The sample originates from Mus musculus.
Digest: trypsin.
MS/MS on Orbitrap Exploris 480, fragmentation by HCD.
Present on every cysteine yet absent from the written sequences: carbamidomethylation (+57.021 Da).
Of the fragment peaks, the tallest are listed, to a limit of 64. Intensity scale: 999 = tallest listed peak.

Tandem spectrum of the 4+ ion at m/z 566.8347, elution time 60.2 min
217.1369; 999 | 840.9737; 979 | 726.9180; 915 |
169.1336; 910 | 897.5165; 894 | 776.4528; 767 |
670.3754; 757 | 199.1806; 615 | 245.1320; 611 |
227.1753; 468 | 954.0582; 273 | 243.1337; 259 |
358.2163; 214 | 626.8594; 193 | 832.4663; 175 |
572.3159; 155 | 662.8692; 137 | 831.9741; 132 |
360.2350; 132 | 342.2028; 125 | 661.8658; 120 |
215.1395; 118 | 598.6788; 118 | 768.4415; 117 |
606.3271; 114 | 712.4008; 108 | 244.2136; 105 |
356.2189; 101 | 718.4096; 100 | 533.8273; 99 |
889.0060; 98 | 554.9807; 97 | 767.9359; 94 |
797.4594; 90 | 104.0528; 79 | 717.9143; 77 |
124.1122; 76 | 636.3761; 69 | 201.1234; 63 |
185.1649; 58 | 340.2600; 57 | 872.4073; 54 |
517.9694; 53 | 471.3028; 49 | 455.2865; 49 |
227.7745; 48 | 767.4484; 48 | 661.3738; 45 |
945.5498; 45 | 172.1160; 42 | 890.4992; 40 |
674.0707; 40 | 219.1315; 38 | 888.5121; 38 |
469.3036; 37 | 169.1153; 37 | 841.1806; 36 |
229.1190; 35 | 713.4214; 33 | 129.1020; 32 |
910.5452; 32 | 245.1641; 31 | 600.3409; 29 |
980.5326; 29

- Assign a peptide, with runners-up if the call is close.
  1. LMLLLEVISGERLPKPDRGK [confident, 99%]

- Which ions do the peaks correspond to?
  - 104.0528: imm. M
- 129.1020: y1-H2O
- 199.1806: int LL-CO
- 201.1234: int IS
- 215.1395: int LE-CO
- 217.1369: a2
- 227.1753: int LL
- 229.1190: int EV
- 243.1337: int LE
- 245.1320: b2
- 340.2600: int LLL
- 342.2028: int LEV
- 356.2189: y9³⁺
- 358.2163: b3
- 360.2350: y3
- 455.2865: int LLEV
- 469.3036: int LLLE
- 471.3028: b4
- 517.9694: y14³⁺
- 533.8273: y9²⁺
- 572.3159: y5
- 598.6788: y16³⁺
- 626.8594: y11²⁺
- 636.3761: y17³⁺
- 661.3738: y12-H2O²⁺
- 661.8658: y12-NH3²⁺
- 670.3754: y12²⁺
- 674.0707: y18³⁺
- 713.4214: b6
- 717.9143: y13-H2O²⁺
- 718.4096: y13-NH3²⁺
- 726.9180: y13²⁺
- 767.4484: y14-H2O²⁺
- 767.9359: y14-NH3²⁺
- 768.4415: y14-NH3²⁺+i
- 776.4528: y14²⁺
- 797.4594: y7
- 831.9741: y15-H2O²⁺
- 832.4663: y15-NH3²⁺
- 840.9737: y15²⁺
- 888.5121: y16-H2O²⁺
- 889.0060: y16-NH3²⁺
- 897.5165: y16²⁺
- 910.5452: y8
- 945.5498: y17-NH3²⁺
- 954.0582: y17²⁺

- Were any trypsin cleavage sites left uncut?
  The peptide has 2, after R12 and R18.

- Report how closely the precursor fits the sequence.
  Compared with the calculated m/z (566.8344), the error amounts to +0.5 ppm.